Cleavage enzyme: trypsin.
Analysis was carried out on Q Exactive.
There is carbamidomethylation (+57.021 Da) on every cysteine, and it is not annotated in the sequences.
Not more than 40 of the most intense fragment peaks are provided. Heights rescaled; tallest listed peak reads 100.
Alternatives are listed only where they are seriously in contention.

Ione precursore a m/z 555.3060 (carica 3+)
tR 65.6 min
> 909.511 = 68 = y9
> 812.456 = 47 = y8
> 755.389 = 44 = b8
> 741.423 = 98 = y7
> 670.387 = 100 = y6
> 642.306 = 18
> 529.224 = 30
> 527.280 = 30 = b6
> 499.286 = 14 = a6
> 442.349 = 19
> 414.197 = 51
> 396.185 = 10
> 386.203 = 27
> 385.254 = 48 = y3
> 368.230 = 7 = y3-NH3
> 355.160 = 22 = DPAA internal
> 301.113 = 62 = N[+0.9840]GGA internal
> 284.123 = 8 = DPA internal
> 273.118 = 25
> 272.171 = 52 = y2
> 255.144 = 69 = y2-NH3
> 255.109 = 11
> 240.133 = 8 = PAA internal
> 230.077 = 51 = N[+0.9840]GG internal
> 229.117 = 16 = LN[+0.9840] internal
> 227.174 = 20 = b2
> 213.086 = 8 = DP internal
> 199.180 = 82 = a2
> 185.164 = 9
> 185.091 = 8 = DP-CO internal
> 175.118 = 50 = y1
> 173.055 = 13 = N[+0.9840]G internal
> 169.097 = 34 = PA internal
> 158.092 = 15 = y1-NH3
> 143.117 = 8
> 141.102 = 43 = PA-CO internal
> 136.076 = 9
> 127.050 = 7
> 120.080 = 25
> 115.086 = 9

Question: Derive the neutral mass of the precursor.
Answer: Evaluating 3 × (m/z − 1.00728) gives 1662.896 Da.

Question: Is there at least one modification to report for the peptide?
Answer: Yes, modified as follows: deamidation on N3.

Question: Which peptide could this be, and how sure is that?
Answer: ILN[+0.9840]GGAIDPAADGLLPR (prob. 95%)